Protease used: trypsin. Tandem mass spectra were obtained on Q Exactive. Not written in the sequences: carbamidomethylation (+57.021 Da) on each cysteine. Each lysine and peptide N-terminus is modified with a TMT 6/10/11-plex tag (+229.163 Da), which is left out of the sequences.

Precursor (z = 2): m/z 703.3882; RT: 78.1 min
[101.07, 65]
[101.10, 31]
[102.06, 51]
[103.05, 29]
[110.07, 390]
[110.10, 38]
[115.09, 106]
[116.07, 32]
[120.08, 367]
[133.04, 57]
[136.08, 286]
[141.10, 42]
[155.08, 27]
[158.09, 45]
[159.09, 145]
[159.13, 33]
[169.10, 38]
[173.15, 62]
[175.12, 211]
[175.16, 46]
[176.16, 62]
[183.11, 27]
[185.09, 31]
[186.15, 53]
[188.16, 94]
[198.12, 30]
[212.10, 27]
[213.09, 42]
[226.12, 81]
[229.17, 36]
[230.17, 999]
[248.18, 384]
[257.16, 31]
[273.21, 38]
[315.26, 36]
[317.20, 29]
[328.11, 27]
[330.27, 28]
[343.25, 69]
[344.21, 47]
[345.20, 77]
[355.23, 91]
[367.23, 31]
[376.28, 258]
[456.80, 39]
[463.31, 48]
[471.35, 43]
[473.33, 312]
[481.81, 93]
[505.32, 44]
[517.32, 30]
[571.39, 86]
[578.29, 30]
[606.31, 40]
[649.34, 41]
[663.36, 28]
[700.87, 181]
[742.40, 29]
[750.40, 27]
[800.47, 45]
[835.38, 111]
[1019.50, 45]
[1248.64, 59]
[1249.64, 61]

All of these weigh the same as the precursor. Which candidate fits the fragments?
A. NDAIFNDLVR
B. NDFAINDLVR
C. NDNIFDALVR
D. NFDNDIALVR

Final answer: D, NFDNDIALVR. Count the b and y ions that match: 3 for A, 5 for B, 3 for C and 7 for D.

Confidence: 0.99
Explained peaks: 120.08 (imm F); 158.09 (y1-NH3+); 175.12 (y1+); 230.17 (whole tag); 257.16 (y2-NH3+); 344.21 (b1+); 571.39 (y5+); 606.31 (b3+); 800.47 (y7+); 835.38 (b5+); 1019.50 (b7+)